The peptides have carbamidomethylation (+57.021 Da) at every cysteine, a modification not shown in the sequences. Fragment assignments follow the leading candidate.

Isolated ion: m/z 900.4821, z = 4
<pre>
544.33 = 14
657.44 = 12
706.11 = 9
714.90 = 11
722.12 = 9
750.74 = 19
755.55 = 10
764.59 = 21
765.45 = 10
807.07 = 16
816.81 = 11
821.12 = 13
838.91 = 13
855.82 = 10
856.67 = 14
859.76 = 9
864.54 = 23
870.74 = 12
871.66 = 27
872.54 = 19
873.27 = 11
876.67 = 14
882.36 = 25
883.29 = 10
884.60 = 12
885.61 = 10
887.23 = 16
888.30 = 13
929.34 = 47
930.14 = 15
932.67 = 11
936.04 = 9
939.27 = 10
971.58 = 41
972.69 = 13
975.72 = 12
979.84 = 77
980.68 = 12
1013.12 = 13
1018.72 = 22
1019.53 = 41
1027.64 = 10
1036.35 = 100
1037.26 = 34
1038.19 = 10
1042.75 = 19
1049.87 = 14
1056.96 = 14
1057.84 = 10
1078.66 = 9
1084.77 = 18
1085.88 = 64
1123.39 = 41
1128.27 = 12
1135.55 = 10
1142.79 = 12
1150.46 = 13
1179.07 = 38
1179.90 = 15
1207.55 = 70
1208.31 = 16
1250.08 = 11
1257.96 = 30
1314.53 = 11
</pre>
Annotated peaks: 544.33 is y5, 657.44 is y6 +I, 929.34 is y17^2, 979.84 is y18^2 +T, 1036.35 is y19^2 +I, 1179.07 is y22^2 +GEV, 1207.55 is y23^2 +G, 971.58 is b9, 714.90 is b14^2, 764.59 is b15^2 +V, 821.12 is b16^2 +I, 871.66 is b17^2 +T, 936.04 is b18^2 +E, 1078.66 is b21^2 +DLG, 1019.53 is b29^3, 1123.39 is b32^3 +AQL, 1085.88 is b31^3 or y20^2, 972.69 is b9 isotope
Sequence: KAMLEDIAVLTGGEVITEDLGLDLKSTQ[+0.9840]IAQLGR, 0.55 or KAMLEDIAVLTGGEVITEDLGLDLKSTQIAQLGR selected as M+1, 0.35
The extra dalton could be deamidation or an isotope peak.
Protein: Chaperonin GroEL (groEL, P28598) | Location: 284-317 | Taxon: Bacillus subtilis | Measured neutral mass: 3597.899 Da

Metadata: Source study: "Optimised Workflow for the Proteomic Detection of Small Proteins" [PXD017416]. Species of origin: Bacillus subtilis subsp. subtilis str. 168. Experimental condition: strain: 168 trp+; material: cells (intracellular proteins); extract: Arg-C digest; method: LTQ Orbitrap Elite, CID. Peptide fragmentation: CID. Low-resolution MS/MS; allow 0.5 m/z on fragment masses.